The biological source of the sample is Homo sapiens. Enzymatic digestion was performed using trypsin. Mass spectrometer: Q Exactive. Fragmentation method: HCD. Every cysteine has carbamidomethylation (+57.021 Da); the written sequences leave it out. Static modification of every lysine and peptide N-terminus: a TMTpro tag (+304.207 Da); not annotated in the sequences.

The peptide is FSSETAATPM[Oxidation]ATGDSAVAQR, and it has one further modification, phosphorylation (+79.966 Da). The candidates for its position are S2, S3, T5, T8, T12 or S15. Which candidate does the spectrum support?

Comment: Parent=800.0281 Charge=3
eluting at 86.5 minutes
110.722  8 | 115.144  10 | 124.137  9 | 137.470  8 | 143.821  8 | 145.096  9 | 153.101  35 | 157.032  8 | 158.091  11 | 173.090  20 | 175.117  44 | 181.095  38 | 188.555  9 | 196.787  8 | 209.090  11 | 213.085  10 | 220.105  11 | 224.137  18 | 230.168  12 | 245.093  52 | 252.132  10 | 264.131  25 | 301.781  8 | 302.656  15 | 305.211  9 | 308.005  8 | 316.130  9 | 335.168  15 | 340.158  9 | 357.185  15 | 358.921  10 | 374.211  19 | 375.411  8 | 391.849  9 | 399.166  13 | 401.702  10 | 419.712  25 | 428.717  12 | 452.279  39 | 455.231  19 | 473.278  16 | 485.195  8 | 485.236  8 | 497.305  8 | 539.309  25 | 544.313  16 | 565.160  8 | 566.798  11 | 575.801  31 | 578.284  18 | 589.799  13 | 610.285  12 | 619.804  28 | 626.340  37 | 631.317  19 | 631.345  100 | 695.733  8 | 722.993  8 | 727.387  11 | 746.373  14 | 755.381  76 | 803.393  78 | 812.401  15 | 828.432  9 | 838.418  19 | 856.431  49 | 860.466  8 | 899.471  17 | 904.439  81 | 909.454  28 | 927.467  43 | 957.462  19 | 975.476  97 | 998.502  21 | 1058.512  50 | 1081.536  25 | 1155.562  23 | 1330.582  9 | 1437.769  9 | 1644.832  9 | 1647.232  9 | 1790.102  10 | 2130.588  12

T8 fits b5 at 856.431, b6 at 927.467 and b7 at 998.502; the alternative, T5, fails to. The ions y12^2 at 610.285, y9 at 904.439 and y10 at 975.476 fit T8 and not T12. The evidence from b4 at 755.381, b5 at 856.431 and b6 at 927.467 fits T8 and not S3. Result: site T8, FSSETAAT[Phospho]PM[Oxidation]ATGDSAVAQR.

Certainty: 99%
Fragment ions:
internal TA-CO 145.096
y1-NH3 158.091
internal TA 173.090
y1 175.117
internal PM[Oxidation] 245.093
whole tag 305.211
internal PM[Oxidation]A 316.130
y3-NH3 357.185
y3 374.211
b1 452.279
y4 473.278
b2 539.309
y5 544.313
y12-CH4SO^2 578.284
y12^2 610.285
b3 626.340
y6 631.345
a4 727.387
y7 746.373
b4 755.381
y8 803.393
a5 828.432
b5-H2O 838.418
b5 856.431
a6 899.471
y9 904.439
b6-H2O 909.454
b6 927.467
y10-H2O 957.462
y10 975.476
b7 998.502
y11-CH4SO 1058.512
b8-H3PO4 1081.536
y12-CH4SO 1155.562